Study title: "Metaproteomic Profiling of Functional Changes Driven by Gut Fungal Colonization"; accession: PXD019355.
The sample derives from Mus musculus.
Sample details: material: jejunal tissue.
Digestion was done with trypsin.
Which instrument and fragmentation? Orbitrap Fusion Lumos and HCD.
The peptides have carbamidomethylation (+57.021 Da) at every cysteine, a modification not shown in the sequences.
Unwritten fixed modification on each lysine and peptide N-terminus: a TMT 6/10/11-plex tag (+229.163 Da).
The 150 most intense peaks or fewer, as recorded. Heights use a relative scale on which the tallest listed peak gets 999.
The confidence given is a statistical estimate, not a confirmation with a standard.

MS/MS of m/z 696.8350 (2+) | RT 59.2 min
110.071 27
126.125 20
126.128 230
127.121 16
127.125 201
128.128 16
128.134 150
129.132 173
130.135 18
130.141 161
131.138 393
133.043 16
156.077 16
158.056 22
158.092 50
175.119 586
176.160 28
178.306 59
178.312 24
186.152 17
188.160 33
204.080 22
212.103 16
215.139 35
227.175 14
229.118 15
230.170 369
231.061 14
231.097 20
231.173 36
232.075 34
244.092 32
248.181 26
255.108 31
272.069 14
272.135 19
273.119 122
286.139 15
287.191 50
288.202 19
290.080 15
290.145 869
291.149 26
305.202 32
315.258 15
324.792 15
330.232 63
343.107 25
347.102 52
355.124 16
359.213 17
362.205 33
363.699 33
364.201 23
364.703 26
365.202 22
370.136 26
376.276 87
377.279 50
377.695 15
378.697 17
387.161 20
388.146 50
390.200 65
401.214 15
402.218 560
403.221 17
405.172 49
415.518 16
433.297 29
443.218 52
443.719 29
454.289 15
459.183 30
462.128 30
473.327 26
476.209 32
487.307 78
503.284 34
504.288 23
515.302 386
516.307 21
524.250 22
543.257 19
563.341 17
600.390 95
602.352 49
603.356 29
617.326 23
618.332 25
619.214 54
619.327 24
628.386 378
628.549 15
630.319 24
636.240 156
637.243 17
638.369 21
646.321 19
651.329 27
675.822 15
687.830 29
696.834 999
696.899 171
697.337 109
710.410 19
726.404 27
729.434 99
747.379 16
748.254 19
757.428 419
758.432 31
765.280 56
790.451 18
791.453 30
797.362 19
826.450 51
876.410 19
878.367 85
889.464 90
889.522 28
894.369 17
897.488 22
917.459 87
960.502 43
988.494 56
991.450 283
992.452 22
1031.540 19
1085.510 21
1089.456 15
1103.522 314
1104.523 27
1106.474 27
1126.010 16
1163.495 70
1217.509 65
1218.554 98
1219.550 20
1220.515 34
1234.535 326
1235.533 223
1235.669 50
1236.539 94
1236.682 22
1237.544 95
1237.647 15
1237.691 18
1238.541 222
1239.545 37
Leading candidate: GDLLECADDR (almost certain, 99%)
Mods: only the fixed ones
Monoisotopic mass: 1391.6554 Da
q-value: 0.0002
Specificity: one end was not made by the enzyme
Residues whose order the peaks leave open: none
Fragment assignments: y1 175.119, y2 290.145, y3 405.172, y4 476.209, y5 636.240, y6 765.280, y7 878.367, y8 991.450, y9 1106.474, b1 287.191, b2 402.218, b3 515.302, b4 628.386, b5 757.428, b6 917.459, b7 988.494, b8 1103.522, b9 1218.554, y1-NH3 158.092, y2-H2O 272.135, y2-NH3 273.119, y3-H2O 387.161, y3-NH3 388.146, y4-NH3 459.183, y5-NH3 619.214, y6-NH3 748.254, y9-NH3 1089.456, b8-H2O 1085.510, a3 487.307, a4 600.390, a5 729.434, a6 889.464, a7 960.502, precursor-H2O^2+ 687.830, precursor^2+ 696.834, internal CA-CO 204.080, internal LL 227.175, internal DL 229.118, internal DD 231.061, internal CA 232.075, internal EC-H2O 272.069, internal EC 290.080, internal CAD 347.102, internal CADD 462.128, imm C(cam) 133.043, cleaved tag 230.170, reporter ion 126.125, reporter ion 126.128, reporter ion 127.121, reporter ion 127.125, reporter ion 128.128, reporter ion 128.134, reporter ion 129.132, reporter ion 130.135, reporter ion 130.141, reporter ion 131.138, cleaved tag M+1 231.173, y2 M+1 291.149, b2 M+1 403.221, b3 M+1 516.307, y5 M+1 637.243, precursor^2+ M+1 697.337, b5 M+1 758.432, y8 M+1 992.452, b8 M+1 1104.523, b9 M+1 1219.550